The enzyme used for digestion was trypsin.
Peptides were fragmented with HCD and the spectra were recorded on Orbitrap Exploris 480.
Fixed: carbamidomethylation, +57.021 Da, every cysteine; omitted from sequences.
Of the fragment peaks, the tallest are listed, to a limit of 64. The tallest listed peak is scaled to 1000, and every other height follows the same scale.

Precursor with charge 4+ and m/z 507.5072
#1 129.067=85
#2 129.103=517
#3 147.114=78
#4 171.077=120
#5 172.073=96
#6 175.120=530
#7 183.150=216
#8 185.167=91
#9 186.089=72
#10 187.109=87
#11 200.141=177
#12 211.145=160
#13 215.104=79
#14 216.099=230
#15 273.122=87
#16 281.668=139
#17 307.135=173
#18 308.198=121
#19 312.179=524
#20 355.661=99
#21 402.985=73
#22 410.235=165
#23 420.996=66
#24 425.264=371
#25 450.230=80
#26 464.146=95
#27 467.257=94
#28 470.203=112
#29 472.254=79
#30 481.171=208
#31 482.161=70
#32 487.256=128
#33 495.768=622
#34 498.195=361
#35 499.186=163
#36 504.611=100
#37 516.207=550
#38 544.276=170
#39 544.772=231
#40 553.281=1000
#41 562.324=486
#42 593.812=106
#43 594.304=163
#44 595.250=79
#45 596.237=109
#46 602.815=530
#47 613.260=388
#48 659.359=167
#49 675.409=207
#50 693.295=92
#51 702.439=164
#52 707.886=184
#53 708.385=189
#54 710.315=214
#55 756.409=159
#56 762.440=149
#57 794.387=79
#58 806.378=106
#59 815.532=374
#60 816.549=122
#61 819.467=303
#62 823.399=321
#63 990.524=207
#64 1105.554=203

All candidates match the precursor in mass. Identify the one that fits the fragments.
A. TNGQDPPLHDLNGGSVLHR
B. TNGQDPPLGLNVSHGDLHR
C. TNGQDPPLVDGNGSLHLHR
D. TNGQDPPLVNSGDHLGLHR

C. b and y ions that find a matching peak: 15 for A, 15 for B, 25 for C and 17 for D.

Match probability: 99%
Explained peaks: 175.12 is y_1+; 312.18 is y_2+; 425.26 is y_3+; 562.32 is y_4+; 281.67 is y_4++; 675.41 is y_5+; 762.44 is y_6+; 819.47 is y_7+; 410.24 is y_7++; 467.26 is y_8++; 990.52 is y_9+; 495.77 is y_9++; 1105.55 is y_10+; 553.28 is y_10++; 602.82 is y_11++; 659.36 is y_12++; 707.89 is y_13++; 756.41 is y_14++; 504.61 is y_14+++; 216.10 is b_2+; 273.12 is b_3+; 516.21 is b_5+; 613.26 is b_6+; 710.32 is b_7+; 823.40 is b_8+; 487.26 is y_9-NH3++; 544.28 is y_10-H2O++; 544.77 is y_10-NH3++; 593.81 is y_11-H2O++; 594.30 is y_11-NH3++; 498.20 is b_5-H2O+; 499.19 is b_5-NH3+; 595.25 is b_6-H2O+; 596.24 is b_6-NH3+; 806.38 is b_8-NH3+; 172.07 is internal-NG; 183.15 is internal-PL-CO; 186.09 is internal-GQ; 187.11 is internal-VD-CO; 211.15 is internal-PL; 215.10 is internal-VD; 308.20 is internal-PPL; 708.39 is y_13++ M+1